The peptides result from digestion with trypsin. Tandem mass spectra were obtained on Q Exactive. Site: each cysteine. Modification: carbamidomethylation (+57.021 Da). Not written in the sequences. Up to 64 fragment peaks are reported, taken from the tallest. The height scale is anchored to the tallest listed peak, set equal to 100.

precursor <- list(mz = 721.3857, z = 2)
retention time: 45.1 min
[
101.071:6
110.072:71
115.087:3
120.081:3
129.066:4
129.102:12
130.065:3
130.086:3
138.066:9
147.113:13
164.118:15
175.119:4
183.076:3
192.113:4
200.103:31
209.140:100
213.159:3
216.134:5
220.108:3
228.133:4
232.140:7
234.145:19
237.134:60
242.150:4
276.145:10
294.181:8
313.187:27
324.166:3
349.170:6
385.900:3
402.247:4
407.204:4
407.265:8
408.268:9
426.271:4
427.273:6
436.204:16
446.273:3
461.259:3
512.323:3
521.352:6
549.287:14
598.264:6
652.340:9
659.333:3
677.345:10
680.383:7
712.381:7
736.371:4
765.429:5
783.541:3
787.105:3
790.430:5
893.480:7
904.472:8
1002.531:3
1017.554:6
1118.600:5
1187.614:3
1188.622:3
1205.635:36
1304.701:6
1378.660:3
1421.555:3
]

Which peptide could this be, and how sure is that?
{"HVSTLNIQLSDSK": "high"}

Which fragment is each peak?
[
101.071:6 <immonium Q>
110.072:71 <immonium H>
115.087:3 <n/a>
120.081:3 <n/a>
129.066:4 <n/a>
129.102:12 <y1-18>
130.065:3 <n/a>
130.086:3 <y1-17>
138.066:9 <n/a>
147.113:13 <y1>
164.118:15 <n/a>
175.119:4 <n/a>
183.076:3 <n/a>
192.113:4 <n/a>
200.103:31 <n/a>
209.140:100 <a2>
213.159:3 <n/a>
216.134:5 <y2-18>
220.108:3 <n/a>
228.133:4 <int. LN>
232.140:7 <n/a>
234.145:19 <y2>
237.134:60 <b2>
242.150:4 <int. IQ>
276.145:10 <n/a>
294.181:8 <n/a>
313.187:27 <n/a>
324.166:3 <b3>
349.170:6 <y3>
385.900:3 <n/a>
402.247:4 <n/a>
407.204:4 <b4-18>
407.265:8 <n/a>
408.268:9 <n/a>
426.271:4 <n/a>
427.273:6 <n/a>
436.204:16 <y4>
446.273:3 <n/a>
461.259:3 <n/a>
512.323:3 <n/a>
521.352:6 <n/a>
549.287:14 <y5>
598.264:6 <n/a>
652.340:9 <b6>
659.333:3 <y6-18>
677.345:10 <y6>
680.383:7 <n/a>
712.381:7 <precursor-18^2>
736.371:4 <n/a>
765.429:5 <b7>
783.541:3 <n/a>
787.105:3 <n/a>
790.430:5 <y7>
893.480:7 <b8>
904.472:8 <y8>
1002.531:3 <n/a>
1017.554:6 <y9>
1118.600:5 <y10>
1187.614:3 <y11-18>
1188.622:3 <y11-18 13C>
1205.635:36 <y11>
1304.701:6 <y12>
1378.660:3 <n/a>
1421.555:3 <n/a>
]

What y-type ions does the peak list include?
y1, y2, y3, y4, y5, y6, y7, y8, y9, y10, y11 and y12.

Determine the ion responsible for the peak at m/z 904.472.
The signal at m/z 904.472 corresponds to y8, namely the last 8 residues (NIQLSDSK), charge 1+.